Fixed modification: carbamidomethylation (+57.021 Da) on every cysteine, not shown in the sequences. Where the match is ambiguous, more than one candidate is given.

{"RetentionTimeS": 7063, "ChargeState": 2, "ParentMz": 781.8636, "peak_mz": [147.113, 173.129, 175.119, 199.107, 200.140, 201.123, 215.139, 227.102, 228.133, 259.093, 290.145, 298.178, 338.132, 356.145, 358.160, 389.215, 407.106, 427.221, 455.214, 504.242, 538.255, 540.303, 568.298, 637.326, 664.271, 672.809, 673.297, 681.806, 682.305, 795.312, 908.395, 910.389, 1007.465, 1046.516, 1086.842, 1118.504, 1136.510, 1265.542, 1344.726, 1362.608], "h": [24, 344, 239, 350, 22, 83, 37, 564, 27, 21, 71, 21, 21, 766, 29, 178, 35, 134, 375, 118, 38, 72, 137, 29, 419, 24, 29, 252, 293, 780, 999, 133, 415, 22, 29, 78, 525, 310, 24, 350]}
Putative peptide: SLPEEVLMCDVDR
Assignment confidence: 99%
Precursor mass error: +0.7 ppm
Cleavages seen: 11 of 12
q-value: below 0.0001
Species: Bdellovibrio bacteriovorus
Residues the ladder does not order: S1-L2
Peak annotations:
y1	175.119
y2	290.145
y3	389.215
y4	504.242
y5	664.271
y6	795.312
y7	908.395
y8	1007.465
y9	1136.510
y10	1265.542
y11	1362.608
y11^2+	681.806
b2	201.123
b3	298.178
b4	427.221
y9-18	1118.504
y11-18^2+	672.809
y11-17^2+	673.297
b5-18	538.255
b6-18	637.326
a2	173.129
internal PE-28	199.107
internal PE	227.102
internal EE	259.093
internal PEE-18	338.132
internal PEE	356.145
internal EEV	358.160
internal MCD	407.106
internal PEEV	455.214
internal PEEVL	568.298
y11^2+ isotope	682.305

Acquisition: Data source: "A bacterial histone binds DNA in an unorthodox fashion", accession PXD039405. Sample details: organism: Bdellovibrio bacteriovorus; material: cells; extract: whole cell extract; method: Q Exactive, HCD, 120 min gradient. The peptides come from proteins digested with trypsin. For these spectra the fragmentation method was HCD.